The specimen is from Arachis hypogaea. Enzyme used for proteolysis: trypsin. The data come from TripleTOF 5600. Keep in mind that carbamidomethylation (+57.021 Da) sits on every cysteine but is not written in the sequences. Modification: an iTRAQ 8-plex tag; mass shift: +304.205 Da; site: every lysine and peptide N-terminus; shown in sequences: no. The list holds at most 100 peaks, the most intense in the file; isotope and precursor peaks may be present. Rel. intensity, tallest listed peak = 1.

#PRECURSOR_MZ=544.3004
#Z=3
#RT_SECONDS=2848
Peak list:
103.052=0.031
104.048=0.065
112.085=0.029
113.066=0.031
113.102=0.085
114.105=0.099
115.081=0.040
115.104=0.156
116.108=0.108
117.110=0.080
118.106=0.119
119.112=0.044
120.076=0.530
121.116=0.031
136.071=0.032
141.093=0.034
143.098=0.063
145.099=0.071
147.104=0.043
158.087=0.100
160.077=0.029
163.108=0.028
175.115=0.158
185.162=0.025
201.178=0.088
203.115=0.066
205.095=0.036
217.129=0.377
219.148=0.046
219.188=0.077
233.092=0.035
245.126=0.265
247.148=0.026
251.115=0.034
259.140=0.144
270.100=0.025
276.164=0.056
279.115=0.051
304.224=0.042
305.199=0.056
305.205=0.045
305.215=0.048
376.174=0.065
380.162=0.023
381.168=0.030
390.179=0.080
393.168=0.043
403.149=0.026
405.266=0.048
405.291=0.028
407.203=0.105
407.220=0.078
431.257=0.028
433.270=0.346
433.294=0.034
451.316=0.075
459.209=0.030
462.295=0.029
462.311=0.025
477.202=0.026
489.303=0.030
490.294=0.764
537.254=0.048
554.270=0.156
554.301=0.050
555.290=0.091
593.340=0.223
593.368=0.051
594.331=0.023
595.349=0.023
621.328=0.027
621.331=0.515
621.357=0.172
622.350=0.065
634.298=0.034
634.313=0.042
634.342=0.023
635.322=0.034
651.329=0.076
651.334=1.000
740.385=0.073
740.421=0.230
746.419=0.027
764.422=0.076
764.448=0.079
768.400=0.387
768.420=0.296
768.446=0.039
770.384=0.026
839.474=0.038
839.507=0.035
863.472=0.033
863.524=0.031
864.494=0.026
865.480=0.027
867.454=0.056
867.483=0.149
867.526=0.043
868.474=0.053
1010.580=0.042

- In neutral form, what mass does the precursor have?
  It comes to 1629.879 Da, via (m/z − 1.00728) × 3.

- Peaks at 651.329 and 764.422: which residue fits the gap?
  Taking the difference yields 113.093, in agreement with leucine or isoleucine (L/I), residue mass 113.084.

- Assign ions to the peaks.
  y1 +R = 175.115; y2 +T = 276.164; y3 +M = 407.203; y4 +F = 554.270; y5 +P = 651.329; y6 +I = 764.422; y7 +V = 863.472; b1 +Q = 433.270; b2 +G = 490.294; b3 +M = 621.331; b4 +F = 768.400; b5 +V = 867.483; y2-NH3 = 259.140; y3-NH3 = 390.179; y4-NH3 = 537.254; y5-NH3 = 634.298; a2 = 462.295; a3 = 593.340; a5 = 839.474; FMT internal = 380.162; imm R-NH3 = 112.085; tag reporter = 113.102; tag reporter = 114.105; tag reporter = 115.104; tag reporter = 116.108; tag reporter = 117.110; tag reporter = 118.106; tag reporter = 119.112; tag reporter = 121.116

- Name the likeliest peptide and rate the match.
  QGMFVIPFMTR (confidence 0.99)

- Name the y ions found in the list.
  y1, y2, y3, y4, y5, y6 and y7.

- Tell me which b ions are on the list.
  b1, b2, b3, b4 and b5.